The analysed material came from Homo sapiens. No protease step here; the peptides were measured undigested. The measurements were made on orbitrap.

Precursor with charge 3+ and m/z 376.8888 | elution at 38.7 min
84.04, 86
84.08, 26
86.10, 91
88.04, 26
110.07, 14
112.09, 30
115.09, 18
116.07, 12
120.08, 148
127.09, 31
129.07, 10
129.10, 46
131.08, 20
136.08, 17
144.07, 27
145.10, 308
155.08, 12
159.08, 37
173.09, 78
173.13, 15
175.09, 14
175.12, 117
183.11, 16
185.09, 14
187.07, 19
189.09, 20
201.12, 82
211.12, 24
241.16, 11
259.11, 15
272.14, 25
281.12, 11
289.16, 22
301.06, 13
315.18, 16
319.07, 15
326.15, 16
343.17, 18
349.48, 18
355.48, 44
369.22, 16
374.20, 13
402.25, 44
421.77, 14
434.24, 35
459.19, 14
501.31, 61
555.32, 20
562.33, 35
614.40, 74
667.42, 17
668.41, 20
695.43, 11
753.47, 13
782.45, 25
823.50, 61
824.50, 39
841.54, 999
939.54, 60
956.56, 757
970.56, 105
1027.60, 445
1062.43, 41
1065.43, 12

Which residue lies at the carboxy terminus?
Arginine, written R.

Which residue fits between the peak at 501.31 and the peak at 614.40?
Observed difference: 113.09. Matching residue: leucine or isoleucine (L/I). Residue mass: 113.08.

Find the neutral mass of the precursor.
1127.645 Da = 3 × (m/z − 1.00728).

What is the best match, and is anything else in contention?
TADARIVINR
Chance of being right: 0.99
Alternative assignments: none

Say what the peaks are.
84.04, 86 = unknown
84.08, 26 = unknown
86.10, 91 = imm(L/I)
88.04, 26 = imm(D)
110.07, 14 = unknown
112.09, 30 = imm(R-NH3)
115.09, 18 = unknown
116.07, 12 = unknown
120.08, 148 = unknown
127.09, 31 = unknown
129.07, 10 = unknown
129.10, 46 = unknown
131.08, 20 = unknown
136.08, 17 = unknown
144.07, 27 = unknown
145.10, 308 = a2
155.08, 12 = b2-H2O
159.08, 37 = int(AD-CO)
173.09, 78 = b2
173.13, 15 = unknown
175.09, 14 = unknown
175.12, 117 = y1
183.11, 16 = unknown
185.09, 14 = unknown
187.07, 19 = int(AD)
189.09, 20 = unknown
201.12, 82 = unknown
211.12, 24 = unknown
241.16, 11 = unknown
259.11, 15 = unknown
272.14, 25 = y2-NH3
281.12, 11 = unknown
289.16, 22 = y2
301.06, 13 = unknown
315.18, 16 = unknown
319.07, 15 = unknown
326.15, 16 = unknown
343.17, 18 = int(DAR)
349.48, 18 = unknown
355.48, 44 = unknown
369.22, 16 = unknown
374.20, 13 = unknown
402.25, 44 = y3
421.77, 14 = unknown
434.24, 35 = unknown
459.19, 14 = unknown
501.31, 61 = y4
555.32, 20 = unknown
562.33, 35 = unknown
614.40, 74 = y5
667.42, 17 = unknown
668.41, 20 = unknown
695.43, 11 = unknown
753.47, 13 = y6-NH3
782.45, 25 = unknown
823.50, 61 = unknown
824.50, 39 = unknown
841.54, 999 = y7
939.54, 60 = y8-NH3
956.56, 757 = y8
970.56, 105 = unknown
1027.60, 445 = y9
1062.43, 41 = unknown
1065.43, 12 = unknown

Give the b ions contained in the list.
b2.

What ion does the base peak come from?
It is y7 at m/z 841.54: the last 7 residues (ARIVINR), charge 1+.